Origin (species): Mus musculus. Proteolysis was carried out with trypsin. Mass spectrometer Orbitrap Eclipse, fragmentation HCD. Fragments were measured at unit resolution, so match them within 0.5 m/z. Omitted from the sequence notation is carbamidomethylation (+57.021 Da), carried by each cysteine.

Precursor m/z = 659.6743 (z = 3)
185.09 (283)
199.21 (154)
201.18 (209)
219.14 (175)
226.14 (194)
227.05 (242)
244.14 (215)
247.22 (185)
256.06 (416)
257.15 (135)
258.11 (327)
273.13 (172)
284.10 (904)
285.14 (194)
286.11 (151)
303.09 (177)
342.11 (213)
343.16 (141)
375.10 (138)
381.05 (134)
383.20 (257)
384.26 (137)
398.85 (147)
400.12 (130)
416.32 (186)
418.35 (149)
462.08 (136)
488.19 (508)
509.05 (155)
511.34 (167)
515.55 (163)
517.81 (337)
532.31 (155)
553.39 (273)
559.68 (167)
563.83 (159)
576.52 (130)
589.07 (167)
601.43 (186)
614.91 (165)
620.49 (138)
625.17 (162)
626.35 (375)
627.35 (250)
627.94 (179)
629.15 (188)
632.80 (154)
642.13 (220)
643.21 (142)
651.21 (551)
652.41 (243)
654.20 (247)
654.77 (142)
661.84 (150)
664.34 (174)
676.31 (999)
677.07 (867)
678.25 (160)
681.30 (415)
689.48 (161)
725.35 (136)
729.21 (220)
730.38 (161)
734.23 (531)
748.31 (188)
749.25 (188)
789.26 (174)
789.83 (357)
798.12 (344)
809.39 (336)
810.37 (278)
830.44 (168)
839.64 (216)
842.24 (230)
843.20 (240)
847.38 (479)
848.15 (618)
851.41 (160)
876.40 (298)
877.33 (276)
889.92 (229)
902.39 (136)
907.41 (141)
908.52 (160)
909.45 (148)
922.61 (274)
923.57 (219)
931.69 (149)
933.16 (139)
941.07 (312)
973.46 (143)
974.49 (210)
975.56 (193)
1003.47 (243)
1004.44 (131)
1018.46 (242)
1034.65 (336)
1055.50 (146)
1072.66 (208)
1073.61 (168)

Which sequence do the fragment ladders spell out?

Given a precursor m/z of 659.6743 and a charge of 3+, the neutral mass equals 1976.001 Da.

y ions: C-terminus first, starting mass water plus a proton (19.018):
y2 303.09: +284.07 = a gap that could be F + H, or H + M(+15.99), or K/Q + R
y3 416.32: +113.23 = L/I
y4 553.39: +137.07 = H
y5 681.30: +127.91 = K/Q
y6 809.39: +128.09 = K/Q
y7 922.61: +113.22 = L/I
Remaining mass between the last y ion and MH+: 1054.40 = a stretch that the mass alone does not identify

b series, reading in from the N-terminus, initial value a proton (1.007):
b2 284.10: +283.09 = a gap that could be P + W
b3 383.20: +99.10 = V
b4 511.34: +128.14 = K/Q
b5 626.35: +115.01 = D
b7 851.41: +225.06 = a gap that could be K/Q + P
b8 908.52: +57.11 = G
b9 1055.50: +146.98 = F

Reading, N- to C-terminus: [gap 283.09]V(K/Q)D[gap 225.06]GFL(K/Q)(K/Q)HL[gap 284.07] (unresolved stretches are given as masses). Any L could be I.

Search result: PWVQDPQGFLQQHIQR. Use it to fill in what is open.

283.09 Da is PW, whose residues add up to 283.132.
225.06 Da is PQ, whose residues add up to 225.111.
284.07 Da is QR, whose residues add up to 284.160.
Its calculated mass is 1976.002 Da, and the precursor gives 1976.001.

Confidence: near certain, 99%
Ions assigned:
676.31,y11 2+
284.10,b2
734.23,y12 2+
847.38,y14 2+
256.06,a2
681.30,y5
626.35,b5
798.12,y13 2+
809.39,y6
922.61,y7
553.39,y4
383.20,b3
416.32,y3
627.94,y10 2+
303.09,y2
511.34,b4
851.41,b7
908.52,b8
563.83,y9 2+
1055.50,b9